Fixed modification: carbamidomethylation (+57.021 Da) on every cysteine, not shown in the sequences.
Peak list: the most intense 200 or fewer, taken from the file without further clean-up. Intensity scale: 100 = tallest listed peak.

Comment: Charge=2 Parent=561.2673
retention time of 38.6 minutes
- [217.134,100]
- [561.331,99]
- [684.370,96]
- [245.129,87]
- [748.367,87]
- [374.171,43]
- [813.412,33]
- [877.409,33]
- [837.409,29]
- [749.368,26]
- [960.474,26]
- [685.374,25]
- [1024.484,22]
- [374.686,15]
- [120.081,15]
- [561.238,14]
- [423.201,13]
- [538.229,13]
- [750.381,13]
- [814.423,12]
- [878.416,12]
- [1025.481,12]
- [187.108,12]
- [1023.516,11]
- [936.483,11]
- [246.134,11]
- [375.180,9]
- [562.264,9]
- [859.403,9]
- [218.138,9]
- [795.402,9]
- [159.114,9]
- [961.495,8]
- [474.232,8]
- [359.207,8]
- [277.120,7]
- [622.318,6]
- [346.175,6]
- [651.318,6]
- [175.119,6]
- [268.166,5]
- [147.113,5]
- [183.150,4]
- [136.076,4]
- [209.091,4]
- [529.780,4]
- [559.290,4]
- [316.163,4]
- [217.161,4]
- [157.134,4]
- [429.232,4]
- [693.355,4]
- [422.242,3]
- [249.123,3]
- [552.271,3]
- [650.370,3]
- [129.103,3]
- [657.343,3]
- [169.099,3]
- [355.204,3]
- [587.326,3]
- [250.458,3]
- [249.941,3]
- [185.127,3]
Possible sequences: {"PFEPIDTM(ox)R": 0.99}
Formula: C49H76N12O16S | Share of listed intensity explained: 70% | Protein match: chitinase (AO090020000207, Q2U4T9) | Protein positions: 66-74 | Taxon: Aspergillus oryzae | Observed mass: 1120.520 Da | Order taken from the database: T7-M8
Labelled peaks: imm. F at 120.08, y1 at 175.12, a2 at 217.13, a2 isotope at 218.14, b2 at 245.13, b2 isotope at 246.13, FE-28 internal at 249.12, FE internal at 277.12, a3 at 346.18, y3-64 at 359.21, b3 at 374.17, y6^2 at 374.69, y3 at 423.20, y4-64 at 474.23, y4 at 538.23, y5 at 651.32, y6-64 at 684.37, y6-64 isotope at 685.37, y6 at 748.37, y6 isotope at 749.37, y7-64 at 813.41, y7-64 isotope at 814.42, y7-18 at 859.40, y7 at 877.41, y7 isotope at 878.42, y8-64 at 960.47, y8 at 1024.48, y8 isotope at 1025.48

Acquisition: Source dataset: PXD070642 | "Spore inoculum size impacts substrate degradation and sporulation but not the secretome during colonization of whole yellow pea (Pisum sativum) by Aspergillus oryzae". Species listed for the study: Lathyrus oleraceus and Aspergillus oryzae RIB40. Recorded for this sample: material: aqueous extract of colonized pea; time: 7 days; medium: whole yellow pea (solid-state fermentation). Proteins were cut into peptides with trypsin. MS used: Orbitrap Exploris 480.